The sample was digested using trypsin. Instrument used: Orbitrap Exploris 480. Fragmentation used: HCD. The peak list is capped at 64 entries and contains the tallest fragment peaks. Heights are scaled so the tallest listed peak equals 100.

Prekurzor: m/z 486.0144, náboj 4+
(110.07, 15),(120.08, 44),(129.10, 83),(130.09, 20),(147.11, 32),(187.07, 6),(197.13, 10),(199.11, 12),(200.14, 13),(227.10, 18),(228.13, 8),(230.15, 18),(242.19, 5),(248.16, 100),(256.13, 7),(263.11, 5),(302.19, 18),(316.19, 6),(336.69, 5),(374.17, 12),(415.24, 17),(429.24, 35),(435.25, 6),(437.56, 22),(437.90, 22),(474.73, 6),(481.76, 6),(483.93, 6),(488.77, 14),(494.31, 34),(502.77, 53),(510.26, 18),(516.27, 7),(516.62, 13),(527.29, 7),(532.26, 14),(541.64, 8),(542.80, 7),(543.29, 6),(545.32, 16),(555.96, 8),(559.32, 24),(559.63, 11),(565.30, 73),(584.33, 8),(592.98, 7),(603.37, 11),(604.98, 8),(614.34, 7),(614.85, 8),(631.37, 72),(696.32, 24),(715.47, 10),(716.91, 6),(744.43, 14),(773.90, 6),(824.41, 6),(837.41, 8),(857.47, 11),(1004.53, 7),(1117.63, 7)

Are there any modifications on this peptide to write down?
Yes. Modification entry: cyclisation to pyroglutamate on the N-terminus.

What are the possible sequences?
(-17.03)-QILRHPEFIKGEFDTK
Reliability: 99%

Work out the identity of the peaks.
248.16 y2, 129.10 y1-H2O, 565.30 b14+++, 631.37 b5, 502.77 b8++, 120.08 Imm-F, 429.24 b7++, 494.31 b4, 147.11 y1, 559.32 b9++, 696.32 y6, 437.90 y11+++ M+1, 437.56 y11+++, 130.09 y1-NH3, 510.26 y4, 230.15 y2-H2O, 227.10 int PE, 110.07 Imm-H, 199.11 int PE-CO, 374.17 int PEF, 603.37 a5, 857.47 b7, 197.13 a2, 614.85 b10-NH3++, 542.80 y9++, 1117.63 b9, 1004.53 b8, 614.34 b5-NH3, 316.19 b5++, 824.41 y7, 481.76 precursor-NH3++++, 187.07 int GE, 263.11 int FD

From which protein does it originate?
Pyruvate carboxylase (C3Y92_12890, A0A4P6HN69, Solidesulfovibrio carbinolicus), residues 437 to 452.

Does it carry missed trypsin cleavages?
Missed after R4 and K10; count 2.

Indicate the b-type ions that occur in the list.
b4, b5, b7, b8, b9 and b14.